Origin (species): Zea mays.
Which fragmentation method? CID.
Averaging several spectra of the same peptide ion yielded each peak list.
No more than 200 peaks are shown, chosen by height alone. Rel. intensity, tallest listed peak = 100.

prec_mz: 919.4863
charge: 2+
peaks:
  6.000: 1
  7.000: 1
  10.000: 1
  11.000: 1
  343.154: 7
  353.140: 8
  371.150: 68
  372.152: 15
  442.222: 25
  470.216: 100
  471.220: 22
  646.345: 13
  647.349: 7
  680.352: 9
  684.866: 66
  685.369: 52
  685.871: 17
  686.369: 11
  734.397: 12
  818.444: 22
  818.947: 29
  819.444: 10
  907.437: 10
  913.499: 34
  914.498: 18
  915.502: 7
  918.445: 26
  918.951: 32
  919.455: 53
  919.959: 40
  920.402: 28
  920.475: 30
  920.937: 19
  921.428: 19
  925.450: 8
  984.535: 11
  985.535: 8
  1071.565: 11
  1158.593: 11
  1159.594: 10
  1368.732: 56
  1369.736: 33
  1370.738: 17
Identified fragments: [(343.154, "a4"), (353.140, "b4-H2O"), (371.150, "b4"), (372.152, "b4 iso1"), (442.222, "a5"), (470.216, "b5"), (471.220, "b5 iso1"), (646.345, "y6"), (647.349, "y6 iso1"), (680.352, "b7"), (684.866, "y14++"), (685.369, "y14++ iso1"), (685.871, "y14++ iso2"), (686.369, "y14++ iso3"), (734.397, "y15++"), (818.444, "y17++"), (818.947, "y17++ iso1"), (819.444, "y17++ iso2"), (907.437, "b10-H2O"), (913.499, "y9"), (914.498, "y9 iso1"), (915.502, "y9 iso2"), (925.450, "b10"), (984.535, "y10"), (985.535, "y10 iso1"), (1071.565, "y11"), (1158.593, "y12"), (1159.594, "y12 iso1"), (1368.732, "y14"), (1369.736, "y14 iso1"), (1370.738, "y14 iso2")]
Peptide: DSPAVPLSSAPAVSQVNAK (fairly high)
PTMs: none
Molecular formula: C79H132N22O28
Theoretical neutral mass: 1836.9581 Da
Bonds covered: 8 of 18